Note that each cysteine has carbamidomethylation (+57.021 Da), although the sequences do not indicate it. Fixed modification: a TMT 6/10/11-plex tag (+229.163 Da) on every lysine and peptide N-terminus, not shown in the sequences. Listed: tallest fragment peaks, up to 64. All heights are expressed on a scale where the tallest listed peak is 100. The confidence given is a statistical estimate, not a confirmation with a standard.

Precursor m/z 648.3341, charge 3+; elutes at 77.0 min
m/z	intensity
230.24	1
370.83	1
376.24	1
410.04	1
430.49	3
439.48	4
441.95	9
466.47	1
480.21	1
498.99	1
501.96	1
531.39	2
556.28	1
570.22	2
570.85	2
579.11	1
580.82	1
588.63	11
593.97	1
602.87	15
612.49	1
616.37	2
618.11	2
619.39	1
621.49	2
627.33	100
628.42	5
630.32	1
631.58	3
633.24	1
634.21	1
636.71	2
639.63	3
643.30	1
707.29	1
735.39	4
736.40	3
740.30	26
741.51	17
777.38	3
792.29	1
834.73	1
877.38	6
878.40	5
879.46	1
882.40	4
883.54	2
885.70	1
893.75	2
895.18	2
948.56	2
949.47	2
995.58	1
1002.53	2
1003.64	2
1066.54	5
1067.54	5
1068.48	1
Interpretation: MAVGFM[Oxidation]LAHPYGFTR (0.95)
PTMs: oxidation on M6; Formula: C87[13C]4H136N21[15N]O21S2; Matched intensity: 21%; Stretches of unproven order: M1-F5, L7-A8, P10-R15
Fragment ions: y7++ = 439.48 | b6++ = 441.95 | b4-H2O+ = 570.22 | b5+ = 735.39 | y6+ = 740.30 | y7+ = 877.38 | b6+ = 882.40 | b6+ iso1 = 883.54 | b8+ = 1066.54

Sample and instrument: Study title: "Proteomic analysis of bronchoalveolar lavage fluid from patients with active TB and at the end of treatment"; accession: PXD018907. The sample derives from Homo sapiens. Recorded for this sample: material: bronchoalveolar lavage fluid supernatant; mixed groups: active TB pretreatment and end of treatment in one TMT set; extract: albumin and IgG depleted, C18 StageTip fractionated peptides; fraction: fraction 9. For digestion, trypsin was used. How were the spectra acquired? On Orbitrap Fusion Lumos, using CID. MS2 resolution: low (0.5 m/z tolerance).